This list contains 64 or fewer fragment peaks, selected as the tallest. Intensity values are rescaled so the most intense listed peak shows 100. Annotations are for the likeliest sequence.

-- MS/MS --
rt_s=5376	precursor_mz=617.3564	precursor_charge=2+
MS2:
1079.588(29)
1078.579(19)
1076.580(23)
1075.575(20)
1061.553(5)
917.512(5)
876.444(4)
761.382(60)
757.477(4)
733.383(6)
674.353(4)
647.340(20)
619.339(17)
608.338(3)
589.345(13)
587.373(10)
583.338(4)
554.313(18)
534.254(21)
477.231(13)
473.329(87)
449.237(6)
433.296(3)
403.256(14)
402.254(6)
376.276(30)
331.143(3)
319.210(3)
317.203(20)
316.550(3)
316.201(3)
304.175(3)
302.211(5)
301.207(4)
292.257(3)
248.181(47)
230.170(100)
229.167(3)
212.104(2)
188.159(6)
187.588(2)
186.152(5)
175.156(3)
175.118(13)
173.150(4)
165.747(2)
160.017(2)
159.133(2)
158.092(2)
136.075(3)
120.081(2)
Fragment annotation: y1 (376.28), y2 (473.33), y3 (587.37), y5 (757.48), y6 (917.51), b1 (317.20), b2 (477.23), b3 (534.25), b4 (647.34), b5 (761.38), a2 (449.24), a5 (733.38), NP internal (212.10), C[Carbamidomethyl]GL internal (331.14), intact tag (230.17)
Peptide matches: {"[TMT6plex]-SC[Carbamidomethyl]GLNPK[TMT6plex]": "secure, 99%"}
Monoisotopic mass: 1232.6953 Da
Mass error: +2.4 ppm
Backbone bonds with an ion: 6 of 6
Protein: Transcriptional regulator ATRX (ATRX, P46100)
Position in protein: 617-623
Organism: Homo sapiens
Order taken from the database: none

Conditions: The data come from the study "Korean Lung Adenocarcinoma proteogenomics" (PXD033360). Organism of origin: Homo sapiens. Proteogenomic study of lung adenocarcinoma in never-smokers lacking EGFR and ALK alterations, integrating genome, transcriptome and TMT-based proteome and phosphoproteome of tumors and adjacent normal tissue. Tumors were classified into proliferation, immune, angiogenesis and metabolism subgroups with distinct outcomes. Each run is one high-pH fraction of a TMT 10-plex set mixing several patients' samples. Experimental condition: material: lung tissue; clinical group: never-smoker lung adenocarcinoma without EGFR or ALK alteration; extract: tryptic peptides, high-pH reversed-phase fraction, global proteome; fraction: 5. Peptides were produced with trypsin as the protease. MS instrument: Q Exactive | fragmentation: HCD.